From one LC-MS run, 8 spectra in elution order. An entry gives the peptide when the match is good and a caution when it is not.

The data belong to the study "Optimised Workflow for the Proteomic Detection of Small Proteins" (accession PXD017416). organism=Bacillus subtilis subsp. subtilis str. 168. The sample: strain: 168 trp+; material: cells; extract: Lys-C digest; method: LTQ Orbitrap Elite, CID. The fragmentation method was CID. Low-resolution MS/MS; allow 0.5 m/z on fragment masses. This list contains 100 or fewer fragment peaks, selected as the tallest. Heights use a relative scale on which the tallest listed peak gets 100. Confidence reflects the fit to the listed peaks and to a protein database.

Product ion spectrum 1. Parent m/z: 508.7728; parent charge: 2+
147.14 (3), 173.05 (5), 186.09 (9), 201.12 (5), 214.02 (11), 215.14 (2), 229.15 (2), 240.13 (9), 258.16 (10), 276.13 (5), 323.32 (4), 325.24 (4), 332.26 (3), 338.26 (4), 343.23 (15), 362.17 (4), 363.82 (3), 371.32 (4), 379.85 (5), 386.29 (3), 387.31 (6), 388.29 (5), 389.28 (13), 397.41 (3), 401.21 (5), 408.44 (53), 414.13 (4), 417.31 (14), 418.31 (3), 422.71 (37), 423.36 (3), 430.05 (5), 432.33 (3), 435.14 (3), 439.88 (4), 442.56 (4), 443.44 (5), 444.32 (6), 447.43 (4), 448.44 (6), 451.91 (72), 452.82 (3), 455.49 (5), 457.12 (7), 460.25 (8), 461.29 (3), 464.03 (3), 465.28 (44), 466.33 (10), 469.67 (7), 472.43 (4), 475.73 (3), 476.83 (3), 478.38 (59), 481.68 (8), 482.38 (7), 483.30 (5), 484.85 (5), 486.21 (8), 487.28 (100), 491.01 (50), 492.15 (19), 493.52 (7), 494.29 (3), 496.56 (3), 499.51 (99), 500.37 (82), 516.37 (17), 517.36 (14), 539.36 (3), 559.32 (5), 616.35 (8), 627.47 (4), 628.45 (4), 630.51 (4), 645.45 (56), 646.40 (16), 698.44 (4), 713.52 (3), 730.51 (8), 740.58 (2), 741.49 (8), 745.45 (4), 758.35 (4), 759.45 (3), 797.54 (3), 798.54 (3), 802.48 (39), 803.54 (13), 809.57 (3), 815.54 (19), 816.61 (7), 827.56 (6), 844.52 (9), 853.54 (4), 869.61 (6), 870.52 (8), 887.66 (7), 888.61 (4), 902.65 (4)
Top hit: (carb)-ENNVKIEK
Probability correct: 85%
Elemental formula: C42H73N13O16
Calculated monoisotopic mass: 1015.5298 Da
Precursor error: +1.2 ppm
Explained intensity: 18%
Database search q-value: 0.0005
From protein: Manganese-dependent inorganic pyrophosphatase (ppaC, P37487)
Residues whose order the peaks leave open: V4-K5
Ions assigned:
147.14	y1 +K
276.13	y2 +E
389.28	y3 +I
616.35	y5 +VK
730.51	y6 +N
844.52	y7 +N
422.71	y7^2
173.05	b1 +(carb)-E
401.21	b3 +NN
741.49	b6 +VKI
870.52	b7 +E
258.16	y2-18
499.51	precursor-18^2

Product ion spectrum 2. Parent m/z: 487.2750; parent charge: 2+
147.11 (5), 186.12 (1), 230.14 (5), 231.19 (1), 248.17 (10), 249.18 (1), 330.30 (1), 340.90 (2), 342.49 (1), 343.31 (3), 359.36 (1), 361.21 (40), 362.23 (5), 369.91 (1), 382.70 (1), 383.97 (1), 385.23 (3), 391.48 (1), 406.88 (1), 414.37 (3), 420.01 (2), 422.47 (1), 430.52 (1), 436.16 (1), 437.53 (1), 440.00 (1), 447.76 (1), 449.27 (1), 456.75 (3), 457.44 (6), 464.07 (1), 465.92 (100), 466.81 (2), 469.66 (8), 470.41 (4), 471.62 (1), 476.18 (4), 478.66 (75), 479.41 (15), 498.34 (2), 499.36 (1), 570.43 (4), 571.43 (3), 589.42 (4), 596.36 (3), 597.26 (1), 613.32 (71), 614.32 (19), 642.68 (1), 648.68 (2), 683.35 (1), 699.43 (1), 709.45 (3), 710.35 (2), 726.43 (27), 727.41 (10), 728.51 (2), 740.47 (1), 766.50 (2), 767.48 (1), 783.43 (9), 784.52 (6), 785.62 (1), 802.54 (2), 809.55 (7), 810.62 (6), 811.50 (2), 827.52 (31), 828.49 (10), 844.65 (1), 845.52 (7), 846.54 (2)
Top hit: (carb)-GQRIDLTK
Probability correct: 85%
Elemental formula: C40H72N14O14
Calculated monoisotopic mass: 972.5352 Da
Precursor error: +0.2 ppm
Explained intensity: 58%
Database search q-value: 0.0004
Residues whose order the peaks leave open: G1-R3
Ions assigned:
147.11	y1 +K
248.17	y2 +T
361.21	y3 +L
476.18	y4 +D
589.42	y5 +I
385.23	b3 +(carb)-GQR
498.34	b4 +I
613.32	b5 +D
726.43	b6 +L
827.52	b7 +T
230.14	y2-18
343.31	y3-18
596.36	b5-17
709.45	b6-17
809.55	b7-18
478.66	precursor-18^2
362.23	y3 13C
597.26	b5-17 13C
614.32	b5 13C
828.49	b7 13C

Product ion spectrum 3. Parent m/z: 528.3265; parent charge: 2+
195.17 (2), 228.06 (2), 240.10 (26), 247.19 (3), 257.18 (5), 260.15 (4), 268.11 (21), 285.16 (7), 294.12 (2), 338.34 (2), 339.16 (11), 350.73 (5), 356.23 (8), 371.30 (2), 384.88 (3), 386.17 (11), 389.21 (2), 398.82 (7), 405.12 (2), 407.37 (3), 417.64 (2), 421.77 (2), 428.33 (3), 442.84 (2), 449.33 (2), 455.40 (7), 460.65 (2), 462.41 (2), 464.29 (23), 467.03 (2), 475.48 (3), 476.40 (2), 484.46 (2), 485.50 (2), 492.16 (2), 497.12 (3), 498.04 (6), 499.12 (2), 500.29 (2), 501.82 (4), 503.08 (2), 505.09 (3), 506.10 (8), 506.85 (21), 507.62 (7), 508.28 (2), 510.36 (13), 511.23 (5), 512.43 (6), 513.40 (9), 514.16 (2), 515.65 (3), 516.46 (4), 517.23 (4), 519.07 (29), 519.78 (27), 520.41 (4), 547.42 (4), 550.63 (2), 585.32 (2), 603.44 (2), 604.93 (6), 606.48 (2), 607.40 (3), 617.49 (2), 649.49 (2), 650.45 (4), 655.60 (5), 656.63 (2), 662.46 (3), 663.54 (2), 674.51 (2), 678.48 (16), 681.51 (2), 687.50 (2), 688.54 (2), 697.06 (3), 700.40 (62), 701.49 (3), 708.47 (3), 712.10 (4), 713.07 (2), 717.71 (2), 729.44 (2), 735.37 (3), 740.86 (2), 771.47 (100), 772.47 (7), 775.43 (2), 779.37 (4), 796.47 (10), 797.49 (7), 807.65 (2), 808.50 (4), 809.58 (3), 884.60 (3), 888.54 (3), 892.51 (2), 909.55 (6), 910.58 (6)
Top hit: K(carb)IAPTIELK
Probability correct: 50%
Alternative assignments: (carb)-KIAPTIELK [35%]
From protein: Fe(3+)-citrate-binding protein YfmC (yfmC, O34348)
Ions assigned for the leading candidate:
260.15	y2 +LK
389.21	y3 +E
603.44	y5 +TI
700.40	y6 +P
771.47	y7 +A
386.17	y7^2
884.60	y8 +I
285.16	b2 +K(carb)I
356.23	b3 +A
796.47	b7
909.55	b8 +L
268.11	b2-17
339.16	b3-17
650.45	b6-17
892.51	b8-17
257.18	a2
519.07	precursor-18^2
701.49	y6 13C
772.47	y7 13C

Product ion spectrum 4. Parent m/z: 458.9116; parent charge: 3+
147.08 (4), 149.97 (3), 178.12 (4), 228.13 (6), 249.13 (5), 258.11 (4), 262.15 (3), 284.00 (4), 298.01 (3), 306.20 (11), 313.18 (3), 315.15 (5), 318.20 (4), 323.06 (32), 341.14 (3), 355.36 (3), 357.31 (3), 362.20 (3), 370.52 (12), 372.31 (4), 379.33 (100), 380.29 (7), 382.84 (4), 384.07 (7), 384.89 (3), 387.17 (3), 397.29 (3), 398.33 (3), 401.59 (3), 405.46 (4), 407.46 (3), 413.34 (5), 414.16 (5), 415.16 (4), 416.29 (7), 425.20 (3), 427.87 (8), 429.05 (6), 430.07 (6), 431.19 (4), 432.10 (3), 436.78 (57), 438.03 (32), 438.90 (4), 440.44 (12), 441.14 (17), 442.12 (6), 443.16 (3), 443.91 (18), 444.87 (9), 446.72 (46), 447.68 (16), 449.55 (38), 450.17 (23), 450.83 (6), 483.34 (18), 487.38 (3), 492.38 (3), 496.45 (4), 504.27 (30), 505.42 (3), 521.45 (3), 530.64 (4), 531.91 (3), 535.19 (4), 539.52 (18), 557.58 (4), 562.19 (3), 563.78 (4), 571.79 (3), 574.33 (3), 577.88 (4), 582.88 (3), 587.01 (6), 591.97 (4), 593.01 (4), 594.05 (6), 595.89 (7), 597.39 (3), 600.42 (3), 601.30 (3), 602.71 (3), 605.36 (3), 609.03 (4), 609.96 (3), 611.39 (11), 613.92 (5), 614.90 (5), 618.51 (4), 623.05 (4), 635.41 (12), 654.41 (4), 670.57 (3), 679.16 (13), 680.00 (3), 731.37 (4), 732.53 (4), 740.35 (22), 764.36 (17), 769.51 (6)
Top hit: IAQAVQEMWK(carb)K
Probability correct: 55%
Alternative assignments: LAQAVQEMWK(carb)K [25%]; IAQAVQEMWKK(carb) [5%]
Ions assigned for the leading candidate:
147.08	y1 +K
504.27	y3 +WK(carb)
635.41	y4 +M
764.36	y5 +E
446.72	y6^2 +Q
313.18	b3 +IAQ
483.34	b5 +AV
611.39	b6 +Q
306.20	b6^2
740.35	b7 +E
370.52	b7^2
505.42	y3 13C

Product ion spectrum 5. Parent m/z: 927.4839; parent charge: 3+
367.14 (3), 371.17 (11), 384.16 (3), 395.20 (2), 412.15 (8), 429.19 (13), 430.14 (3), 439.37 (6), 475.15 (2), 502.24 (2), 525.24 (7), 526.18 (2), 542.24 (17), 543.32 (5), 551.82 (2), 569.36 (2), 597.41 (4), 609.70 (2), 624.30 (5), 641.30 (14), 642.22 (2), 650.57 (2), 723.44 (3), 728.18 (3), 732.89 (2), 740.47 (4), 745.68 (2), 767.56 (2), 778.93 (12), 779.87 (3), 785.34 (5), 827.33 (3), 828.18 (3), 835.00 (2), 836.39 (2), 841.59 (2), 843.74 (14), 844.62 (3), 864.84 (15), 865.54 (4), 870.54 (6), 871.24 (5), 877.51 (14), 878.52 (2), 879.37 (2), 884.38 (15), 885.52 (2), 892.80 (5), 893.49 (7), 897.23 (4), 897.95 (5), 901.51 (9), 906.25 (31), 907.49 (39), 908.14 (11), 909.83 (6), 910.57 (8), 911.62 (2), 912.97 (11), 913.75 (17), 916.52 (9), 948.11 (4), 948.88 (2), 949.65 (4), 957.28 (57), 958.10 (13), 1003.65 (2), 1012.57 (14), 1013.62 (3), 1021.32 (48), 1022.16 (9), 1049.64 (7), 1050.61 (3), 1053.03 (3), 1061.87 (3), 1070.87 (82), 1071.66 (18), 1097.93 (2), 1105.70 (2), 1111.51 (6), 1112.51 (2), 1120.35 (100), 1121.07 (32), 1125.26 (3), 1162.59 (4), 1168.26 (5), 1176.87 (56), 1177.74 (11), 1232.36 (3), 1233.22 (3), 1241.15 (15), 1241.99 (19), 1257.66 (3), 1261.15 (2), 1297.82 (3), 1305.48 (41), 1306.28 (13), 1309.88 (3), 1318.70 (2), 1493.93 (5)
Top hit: (carb)-QQEIVVQGAVETRSYTAPYNSRLK
Probability correct: 90%
Elemental formula: C120H194N36O40
Calculated monoisotopic mass: 2779.4253 Da
Precursor error: +1.6 ppm
Explained intensity: 56%
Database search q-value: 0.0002
From protein: DNA-directed RNA polymerase subunit beta' (rpoC, P37871)
Residues whose order the peaks leave open: G8-V10, T12-Y15, T16-A17, P18-R22, L23-K24
Ions assigned:
877.51	y7
1049.64	y9 +TA
778.93	y13^2
843.74	y14^2 +E
957.28	y17^2 +GAV
1021.32	y18^2 +Q
1070.87	y19^2 +V
1120.35	y20^2 +V
1176.87	y21^2 +I
1241.15	y22^2 +E
1305.48	y23^2 +Q
429.19	b3 +(carb)-QQE
542.24	b4 +I
641.30	b5 +V
740.47	b6 +V
1261.15	b22^2
412.15	b3-17
624.30	b5-17
907.49	b8-18
908.14	b16-18^2
430.14	b3 13C
543.32	b4 13C
642.22	b5 13C
878.52	y7 13C
1050.61	y9 13C

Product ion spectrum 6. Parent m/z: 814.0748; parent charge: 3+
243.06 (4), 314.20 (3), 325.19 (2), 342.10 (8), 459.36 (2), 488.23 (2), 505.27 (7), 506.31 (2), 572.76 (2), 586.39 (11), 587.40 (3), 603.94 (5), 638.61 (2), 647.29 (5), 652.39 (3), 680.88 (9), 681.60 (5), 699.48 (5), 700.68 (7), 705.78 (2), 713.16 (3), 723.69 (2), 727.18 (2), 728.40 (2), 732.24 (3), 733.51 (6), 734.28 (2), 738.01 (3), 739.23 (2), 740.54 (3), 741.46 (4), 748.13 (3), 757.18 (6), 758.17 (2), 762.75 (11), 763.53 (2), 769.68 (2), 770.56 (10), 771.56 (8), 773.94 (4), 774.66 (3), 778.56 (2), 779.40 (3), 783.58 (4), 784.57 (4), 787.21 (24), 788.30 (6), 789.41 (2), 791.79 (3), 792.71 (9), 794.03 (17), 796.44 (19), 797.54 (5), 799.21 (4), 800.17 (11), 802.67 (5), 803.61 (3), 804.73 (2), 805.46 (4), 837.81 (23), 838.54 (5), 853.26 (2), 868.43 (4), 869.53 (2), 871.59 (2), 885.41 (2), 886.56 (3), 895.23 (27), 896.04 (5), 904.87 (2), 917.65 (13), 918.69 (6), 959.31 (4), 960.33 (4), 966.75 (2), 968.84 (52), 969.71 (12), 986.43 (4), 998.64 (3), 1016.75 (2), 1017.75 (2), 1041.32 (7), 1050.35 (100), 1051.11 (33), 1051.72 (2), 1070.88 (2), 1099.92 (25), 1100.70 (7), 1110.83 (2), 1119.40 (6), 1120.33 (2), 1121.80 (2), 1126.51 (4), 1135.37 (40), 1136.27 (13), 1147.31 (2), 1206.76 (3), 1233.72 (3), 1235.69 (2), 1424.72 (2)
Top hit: (carb)-QAVYFDTPDGRMVFAIPREGK
Probability correct: 85%
Elemental formula: C109H166N30O32S
Calculated monoisotopic mass: 2439.2005 Da
Precursor error: +0.8 ppm
Explained intensity: 55%
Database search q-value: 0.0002
From protein: Aerobic glycerol-3-phosphate dehydrogenase (glpD, P18158)
Residues whose order the peaks leave open: P8-D9, G10-M12, P17-K21
Ions assigned:
586.39	y5
699.48	y6 +I
770.56	y7 +A
917.65	y8 +F
1016.75	y9 +V
680.88	y12^2 +GRM
787.21	y14^2 +PD
837.81	y15^2 +T
895.23	y16^2 +D
968.84	y17^2 +F
1050.35	y18^2 +Y
1099.92	y19^2 +V
1135.37	y20^2 +A
243.06	b2 +(carb)-QA
342.10	b3 +V
505.27	b4 +Y
868.43	b7 +FDT
1424.72	b12
762.75	b13^2 +V
998.64	y9-18
325.19	b3-17
488.23	b4-17
314.20	a3
506.31	b4 13C
587.40	y5 13C
869.53	b7 13C
918.69	y8 13C
1017.75	y9 13C

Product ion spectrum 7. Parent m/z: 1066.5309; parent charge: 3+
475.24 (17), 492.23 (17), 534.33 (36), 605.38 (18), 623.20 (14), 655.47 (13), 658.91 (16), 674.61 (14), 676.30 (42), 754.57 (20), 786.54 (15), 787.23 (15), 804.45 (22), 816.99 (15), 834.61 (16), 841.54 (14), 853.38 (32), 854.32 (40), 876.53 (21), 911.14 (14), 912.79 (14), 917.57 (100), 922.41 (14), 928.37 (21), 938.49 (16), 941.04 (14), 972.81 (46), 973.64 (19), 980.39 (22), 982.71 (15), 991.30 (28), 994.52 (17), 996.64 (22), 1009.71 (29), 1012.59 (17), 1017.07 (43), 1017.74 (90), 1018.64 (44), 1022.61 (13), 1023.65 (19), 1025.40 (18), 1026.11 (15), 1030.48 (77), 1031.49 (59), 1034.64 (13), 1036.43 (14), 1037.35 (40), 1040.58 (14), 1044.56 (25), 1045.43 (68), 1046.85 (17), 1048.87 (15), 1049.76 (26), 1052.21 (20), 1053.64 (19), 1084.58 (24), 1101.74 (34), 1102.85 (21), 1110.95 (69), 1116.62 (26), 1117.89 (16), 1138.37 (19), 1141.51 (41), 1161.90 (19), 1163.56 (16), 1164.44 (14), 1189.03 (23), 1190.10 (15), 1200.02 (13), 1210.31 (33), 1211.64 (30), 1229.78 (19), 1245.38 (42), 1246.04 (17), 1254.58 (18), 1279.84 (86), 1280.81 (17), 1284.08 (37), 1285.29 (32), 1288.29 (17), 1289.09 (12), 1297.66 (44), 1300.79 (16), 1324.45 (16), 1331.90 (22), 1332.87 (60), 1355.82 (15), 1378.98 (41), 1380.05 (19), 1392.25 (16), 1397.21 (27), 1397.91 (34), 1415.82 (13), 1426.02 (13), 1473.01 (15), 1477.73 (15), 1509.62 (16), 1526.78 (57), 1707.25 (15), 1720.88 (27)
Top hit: (carb)-EKGYAVGQFNLNNLEFTQAILQAAEEEK
Probability correct: 45%
Ions assigned:
534.33	y4
605.38	y5 +A
676.30	y6 +A
804.45	y7 +Q
917.57	y8 +L
1030.48	y9 +I
1101.74	y10 +A
1229.78	y11 +Q
1477.73	y13 +FT
1161.90	y20^2
1254.58	y22^2 +GQ
876.53	b8
1023.65	b9 +F
1720.88	b15
1141.51	b20^2
1332.87	b24^2
1397.21	b25^2 +E
1012.59	y9-18
1084.58	b19^2 or y10-17
1031.49	y9 13C
1102.85	y10 13C

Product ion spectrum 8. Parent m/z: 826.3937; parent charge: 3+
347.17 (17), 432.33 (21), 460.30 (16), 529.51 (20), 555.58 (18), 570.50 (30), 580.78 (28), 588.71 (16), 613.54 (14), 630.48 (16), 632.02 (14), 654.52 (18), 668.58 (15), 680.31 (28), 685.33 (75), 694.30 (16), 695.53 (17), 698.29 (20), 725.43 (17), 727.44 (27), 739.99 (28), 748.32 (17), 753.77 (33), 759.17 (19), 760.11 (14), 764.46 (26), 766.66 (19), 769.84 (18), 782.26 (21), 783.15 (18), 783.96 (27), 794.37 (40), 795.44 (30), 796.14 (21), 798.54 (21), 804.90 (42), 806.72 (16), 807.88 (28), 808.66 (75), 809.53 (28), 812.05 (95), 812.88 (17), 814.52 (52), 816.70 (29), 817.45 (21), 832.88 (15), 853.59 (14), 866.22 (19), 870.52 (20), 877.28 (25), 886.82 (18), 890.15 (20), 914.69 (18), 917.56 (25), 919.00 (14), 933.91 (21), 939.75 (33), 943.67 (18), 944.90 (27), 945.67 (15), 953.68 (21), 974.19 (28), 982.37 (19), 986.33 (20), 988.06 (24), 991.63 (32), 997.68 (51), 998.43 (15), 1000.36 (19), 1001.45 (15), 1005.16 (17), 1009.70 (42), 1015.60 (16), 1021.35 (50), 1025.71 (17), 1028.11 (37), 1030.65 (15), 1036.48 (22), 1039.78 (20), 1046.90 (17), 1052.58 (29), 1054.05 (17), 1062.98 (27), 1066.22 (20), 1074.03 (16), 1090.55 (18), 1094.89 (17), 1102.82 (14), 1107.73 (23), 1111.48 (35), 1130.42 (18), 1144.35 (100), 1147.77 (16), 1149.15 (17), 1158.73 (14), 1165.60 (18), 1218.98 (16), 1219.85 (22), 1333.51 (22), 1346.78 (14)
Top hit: (carb)-DMGIALEEAELMGEEMPGLSLAK
Probability correct: 40%
Ions assigned:
685.33	y7
632.02	y12^2
917.56	y17^2
1009.70	y19^2 +AL
1066.22	y20^2 +I
1094.89	y21^2 +G
347.17	b3 +(carb)-DMG
460.30	b4 +I
1030.65	b19^2
1074.03	b20^2 +S
1130.42	b21^2 +L
1021.35	b19-18^2
974.19	y18^2 or b18^2